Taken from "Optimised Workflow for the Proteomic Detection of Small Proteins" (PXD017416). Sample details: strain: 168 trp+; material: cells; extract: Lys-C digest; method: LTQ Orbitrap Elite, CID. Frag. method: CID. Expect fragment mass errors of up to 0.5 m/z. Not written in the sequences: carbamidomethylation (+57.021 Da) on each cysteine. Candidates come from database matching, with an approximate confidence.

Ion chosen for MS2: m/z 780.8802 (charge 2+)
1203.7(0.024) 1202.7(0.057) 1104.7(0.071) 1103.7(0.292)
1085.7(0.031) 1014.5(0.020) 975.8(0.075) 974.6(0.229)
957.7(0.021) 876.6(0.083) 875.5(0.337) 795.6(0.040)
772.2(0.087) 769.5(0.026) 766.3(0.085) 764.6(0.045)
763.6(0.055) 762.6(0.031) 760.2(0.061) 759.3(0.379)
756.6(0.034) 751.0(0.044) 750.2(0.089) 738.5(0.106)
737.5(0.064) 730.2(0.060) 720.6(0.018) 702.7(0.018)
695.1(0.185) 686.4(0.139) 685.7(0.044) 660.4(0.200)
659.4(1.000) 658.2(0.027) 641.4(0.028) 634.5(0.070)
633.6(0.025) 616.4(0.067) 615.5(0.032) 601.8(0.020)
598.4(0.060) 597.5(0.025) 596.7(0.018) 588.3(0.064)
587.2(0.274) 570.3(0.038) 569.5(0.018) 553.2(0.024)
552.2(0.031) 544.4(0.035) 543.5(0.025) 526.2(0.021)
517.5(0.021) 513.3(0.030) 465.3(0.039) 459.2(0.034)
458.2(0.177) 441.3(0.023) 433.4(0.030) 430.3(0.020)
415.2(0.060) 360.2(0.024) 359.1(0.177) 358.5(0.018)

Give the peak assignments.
{"y4+": 433.4, "y6+ +PE": 659.4, "y8+ +TD": 875.5, "y9+ +V": 974.6, "y10+ +E": 1103.7, "y11+ +V": 1202.7, "y12++ +W": 695.1, "b2+ +[Carbamyl]-EW": 359.1, "b3+ +V": 458.2, "b4+ +E": 587.2, "b5+ +V": 686.4, "y5-H2O+": 544.4, "y6-H2O+": 641.4, "y7-H2O+": 756.6, "y10-H2O+": 1085.7, "b6-H2O+": 769.5, "a3+": 430.3, "a6+": 759.3, "prec-H2O++": 772.2, "b2+ isotope": 360.2, "b3+ isotope": 459.2, "b4+ isotope": 588.3, "y6+ isotope": 660.4, "y8+ isotope": 876.6, "y9+ isotope": 975.8, "y10+ isotope": 1104.7, "y11+ isotope": 1203.7}

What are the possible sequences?
- [Carbamyl]-EWVEVTDPETGKK (0.90)

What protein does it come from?
Leucine--tRNA ligase (leuS, P36430), residues 470 to 482.

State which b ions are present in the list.
b2, b3, b4 and b5.